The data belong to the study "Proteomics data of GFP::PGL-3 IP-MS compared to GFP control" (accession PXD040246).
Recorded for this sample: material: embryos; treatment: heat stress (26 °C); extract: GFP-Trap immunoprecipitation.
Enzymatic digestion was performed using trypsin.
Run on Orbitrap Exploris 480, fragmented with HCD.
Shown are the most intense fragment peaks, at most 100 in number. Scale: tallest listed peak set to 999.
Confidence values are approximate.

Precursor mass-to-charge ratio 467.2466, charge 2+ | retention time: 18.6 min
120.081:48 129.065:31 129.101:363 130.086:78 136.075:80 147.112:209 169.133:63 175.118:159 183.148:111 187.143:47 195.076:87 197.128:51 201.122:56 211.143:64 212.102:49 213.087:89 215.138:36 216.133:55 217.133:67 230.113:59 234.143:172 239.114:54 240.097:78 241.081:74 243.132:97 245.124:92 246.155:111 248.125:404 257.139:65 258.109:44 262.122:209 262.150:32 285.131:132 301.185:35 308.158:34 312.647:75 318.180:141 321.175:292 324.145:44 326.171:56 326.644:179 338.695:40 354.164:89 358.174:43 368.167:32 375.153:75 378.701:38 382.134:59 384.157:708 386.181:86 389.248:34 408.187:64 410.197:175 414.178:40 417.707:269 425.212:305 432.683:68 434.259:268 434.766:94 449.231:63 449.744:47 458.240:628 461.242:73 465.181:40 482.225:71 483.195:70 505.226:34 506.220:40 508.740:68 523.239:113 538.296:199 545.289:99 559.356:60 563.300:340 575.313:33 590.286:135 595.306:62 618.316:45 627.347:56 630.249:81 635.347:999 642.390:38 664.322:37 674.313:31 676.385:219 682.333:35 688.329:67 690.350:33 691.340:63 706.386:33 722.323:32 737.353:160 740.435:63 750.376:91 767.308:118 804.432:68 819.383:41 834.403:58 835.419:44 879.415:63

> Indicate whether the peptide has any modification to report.
No reportable modification.

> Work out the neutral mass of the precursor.
932.479 Da, obtained as 2 × (m/z − 1.00728).

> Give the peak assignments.
458.240 → p-H2O 2+
129.101 → y1-H2O
563.300 → y5
321.175 → y3
434.259 → y4
676.385 → y6
147.112 → y1
234.143 → y2
545.289 → y5-H2O
354.164 → b3-NH3
130.086 → y1-NH3
240.097 → b2-H2O
241.081 → b2-NH3
482.225 → b4-H2O
595.306 → b5-H2O
230.113 → a2
216.133 → y2-H2O
258.109 → b2
338.695 → y6 2+
682.333 → b6-H2O

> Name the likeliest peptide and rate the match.
QEIELSSK (firm, 99%)

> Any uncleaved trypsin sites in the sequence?
Missed sites: 0.